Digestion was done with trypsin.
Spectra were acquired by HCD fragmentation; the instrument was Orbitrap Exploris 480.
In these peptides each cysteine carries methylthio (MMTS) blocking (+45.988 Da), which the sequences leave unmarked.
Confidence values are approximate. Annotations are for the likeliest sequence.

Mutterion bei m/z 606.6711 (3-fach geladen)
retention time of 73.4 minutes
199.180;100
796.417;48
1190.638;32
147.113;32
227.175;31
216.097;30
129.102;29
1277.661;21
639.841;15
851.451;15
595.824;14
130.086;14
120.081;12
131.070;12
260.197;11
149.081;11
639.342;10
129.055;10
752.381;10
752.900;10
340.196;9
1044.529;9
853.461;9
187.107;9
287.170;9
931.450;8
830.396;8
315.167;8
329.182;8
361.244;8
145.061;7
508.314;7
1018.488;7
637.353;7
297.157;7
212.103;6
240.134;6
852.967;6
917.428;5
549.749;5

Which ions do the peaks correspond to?
- a2, 199.18
- y15^2, 796.42
- y10, 1190.64
- y1, 147.11
- b2, 227.18
- int. SGA, 216.10
- y1-H2O, 129.10
- y11, 1277.66
- y11^2 isotope, 639.84
- y7, 851.45
- y10^2, 595.82
- y1-NH3, 130.09
- F immonium, 120.08
- y2, 260.20
- y11^2, 639.34
- y6, 752.38
- y14^2, 752.90
- int. PNK, 340.20
- y16^2 isotope, 853.46
- int. VS, 187.11
- int. SGAV, 315.17
- int. LSGA, 329.18
- y3, 361.24
- int. SG, 145.06
- y4, 508.31
- y5, 637.35
- int. PN, 212.10
- y16^2, 852.97

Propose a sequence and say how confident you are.
1. ILSGAVSPNKVDEFTIK, confident

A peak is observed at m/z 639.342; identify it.
m/z: 639.342 | Ion: y11^2 | Description: the last 11 residues (SPNKVDEFTIK), charge 2+